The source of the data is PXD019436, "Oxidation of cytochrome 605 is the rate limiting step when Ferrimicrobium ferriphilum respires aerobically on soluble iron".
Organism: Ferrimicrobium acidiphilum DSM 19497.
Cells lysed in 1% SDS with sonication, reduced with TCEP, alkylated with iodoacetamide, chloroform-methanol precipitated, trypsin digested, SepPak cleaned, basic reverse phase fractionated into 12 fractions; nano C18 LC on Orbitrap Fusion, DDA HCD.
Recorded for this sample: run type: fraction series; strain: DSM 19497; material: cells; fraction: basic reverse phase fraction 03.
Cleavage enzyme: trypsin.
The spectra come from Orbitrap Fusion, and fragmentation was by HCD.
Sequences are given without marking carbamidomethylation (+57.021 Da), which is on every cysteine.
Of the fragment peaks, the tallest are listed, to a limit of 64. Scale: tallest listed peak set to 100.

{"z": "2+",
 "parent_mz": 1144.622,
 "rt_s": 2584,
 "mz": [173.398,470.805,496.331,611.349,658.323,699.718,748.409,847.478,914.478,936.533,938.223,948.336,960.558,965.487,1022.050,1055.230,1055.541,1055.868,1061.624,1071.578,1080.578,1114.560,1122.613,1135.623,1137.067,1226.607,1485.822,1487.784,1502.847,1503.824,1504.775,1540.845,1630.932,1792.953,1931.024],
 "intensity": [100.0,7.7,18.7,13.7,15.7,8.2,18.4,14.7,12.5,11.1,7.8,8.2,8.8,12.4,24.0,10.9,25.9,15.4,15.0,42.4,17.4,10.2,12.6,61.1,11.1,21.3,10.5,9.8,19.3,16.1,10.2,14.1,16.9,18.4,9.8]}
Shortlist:
#1 TWEQLKQEALTLVHDHLVK 99%
Formula: C104H166N28O30 | Matched intensity: 55% | Backbone bonds with an ion: 14 of 18 | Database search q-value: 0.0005 | From protein: Putative ABC transporter-binding protein (FEAC_27220, A0A0D8FQH5) | Order taken from the database: T1-E3, Q4-L5, E8-A9
Annotation:
- 496.33: y4
- 611.35: y5
- 658.32: b5
- 748.41: y6
- 847.48: y7
- 914.48: b7
- 936.53: y16++
- 960.56: y8
- 965.49: b16++
- 1022.05: b17++
- 1061.62: y9
- 1071.58: b18++
- 1114.56: b9
- 1135.62: prec-H2O++
- 1485.82: y13-NH3
- 1502.85: y13
- 1540.85: b13
- 1630.93: y14
- 1792.95: b15